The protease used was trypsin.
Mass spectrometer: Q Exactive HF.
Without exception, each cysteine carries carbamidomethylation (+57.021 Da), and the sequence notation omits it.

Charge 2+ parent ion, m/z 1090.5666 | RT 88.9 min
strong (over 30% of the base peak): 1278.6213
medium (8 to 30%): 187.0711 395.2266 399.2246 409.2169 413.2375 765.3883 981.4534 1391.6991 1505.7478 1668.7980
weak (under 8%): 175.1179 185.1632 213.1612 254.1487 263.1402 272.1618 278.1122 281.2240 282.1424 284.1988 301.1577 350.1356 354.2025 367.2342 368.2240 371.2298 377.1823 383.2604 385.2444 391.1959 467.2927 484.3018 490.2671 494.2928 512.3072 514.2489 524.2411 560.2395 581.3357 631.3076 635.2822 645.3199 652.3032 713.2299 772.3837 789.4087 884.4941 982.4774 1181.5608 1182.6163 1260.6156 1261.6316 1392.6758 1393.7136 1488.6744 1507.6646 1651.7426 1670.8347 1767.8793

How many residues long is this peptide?
It contains 19 residues.

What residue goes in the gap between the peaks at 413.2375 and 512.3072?
Delta = 99.0697; match: valine (V) (residue mass 99.0684).

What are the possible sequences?
EGILVYNLPSLTDIQDYAR, very strong

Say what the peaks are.
y1	175.1179
b2	187.0711
a3	272.1618
internal YN	278.1122
b3-H2O	282.1424
internal VYN	377.1823
internal GILV	383.2604
a4	385.2444
internal YNL	391.1959
b4-H2O	395.2266
y3	409.2169
b4	413.2375
b5-H2O	494.2928
b5	512.3072
internal PSLTD	514.2489
y4	524.2411
y11-NH3²⁺	631.3076
y5-NH3	635.2822
y5	652.3032
y6	765.3883
b7-NH3	772.3837
b7	789.4087
b8-H2O	884.4941
y8	981.4534
y10	1181.5608
b11-NH3	1182.6163
y11-H2O	1260.6156
y11	1278.6213
y12	1391.6991
y13	1505.7478
y14	1668.7980
y15	1767.8793

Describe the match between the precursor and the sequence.
The calculated m/z is 1090.5653, so the error is +1.2 ppm.

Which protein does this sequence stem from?
Nicotinate phosphoribosyltransferase (SP_1421, A0A0H2UQS6), residues 419 to 437.

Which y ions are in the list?
y1, y3, y4, y5, y6, y8, y10, y11, y12, y13, y14 and y15.

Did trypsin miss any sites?
No missed sites.